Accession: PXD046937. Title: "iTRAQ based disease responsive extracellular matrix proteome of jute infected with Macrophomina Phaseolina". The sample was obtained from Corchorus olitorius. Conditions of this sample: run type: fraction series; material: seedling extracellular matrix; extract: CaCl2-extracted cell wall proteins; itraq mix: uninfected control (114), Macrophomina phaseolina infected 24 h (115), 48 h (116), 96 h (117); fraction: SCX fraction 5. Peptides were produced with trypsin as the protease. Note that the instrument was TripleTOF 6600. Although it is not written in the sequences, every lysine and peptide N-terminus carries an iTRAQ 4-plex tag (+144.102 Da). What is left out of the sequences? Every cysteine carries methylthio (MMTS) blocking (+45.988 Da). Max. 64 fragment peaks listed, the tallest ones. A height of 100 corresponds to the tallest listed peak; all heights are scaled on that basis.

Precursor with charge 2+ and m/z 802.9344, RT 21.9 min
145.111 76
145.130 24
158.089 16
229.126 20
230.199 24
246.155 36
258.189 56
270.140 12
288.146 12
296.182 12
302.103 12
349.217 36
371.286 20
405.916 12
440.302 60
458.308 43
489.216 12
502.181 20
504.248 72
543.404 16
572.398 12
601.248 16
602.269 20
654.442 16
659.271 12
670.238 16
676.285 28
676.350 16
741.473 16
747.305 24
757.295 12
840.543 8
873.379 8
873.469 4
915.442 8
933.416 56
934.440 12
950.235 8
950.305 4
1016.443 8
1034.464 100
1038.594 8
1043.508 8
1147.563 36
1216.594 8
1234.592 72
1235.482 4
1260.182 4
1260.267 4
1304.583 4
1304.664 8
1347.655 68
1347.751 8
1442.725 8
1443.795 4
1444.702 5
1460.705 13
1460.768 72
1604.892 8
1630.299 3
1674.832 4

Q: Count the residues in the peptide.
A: The peptide is 14 residues long.

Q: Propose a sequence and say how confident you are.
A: LLSITSVAGDEEAR, 0.99

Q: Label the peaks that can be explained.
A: 145.111 -> tag ion | 158.089 -> y1-NH3 | 229.126 -> y2-NH3 | 230.199 -> a1 | 246.155 -> y2 | 258.189 -> b1 | 371.286 -> b2 | 440.302 -> b3-H2O | 458.308 -> b3 | 504.248 -> y4 | 601.248 -> y5-H2O | 654.442 -> b5-H2O | 659.271 -> y6-NH3 | 676.285 -> y6 | 741.473 -> b6-H2O | 747.305 -> y7 | 840.543 -> b7-H2O | 915.442 -> y9-H2O | 933.416 -> y9 | 1016.443 -> y10-H2O | 1034.464 -> y10 | 1147.563 -> y11 | 1216.594 -> y12-H2O | 1234.592 -> y12 | 1347.655 -> y13

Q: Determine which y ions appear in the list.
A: y2, y4, y6, y7, y9, y10, y11, y12 and y13.

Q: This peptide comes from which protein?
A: Proteinase inhibitor I3, Kunitz legume (COLO4_17376, A0A1R3JCZ4), residues 172 to 185.

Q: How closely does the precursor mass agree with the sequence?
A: theoretical_mz=802.9342; error=+0.2 ppm.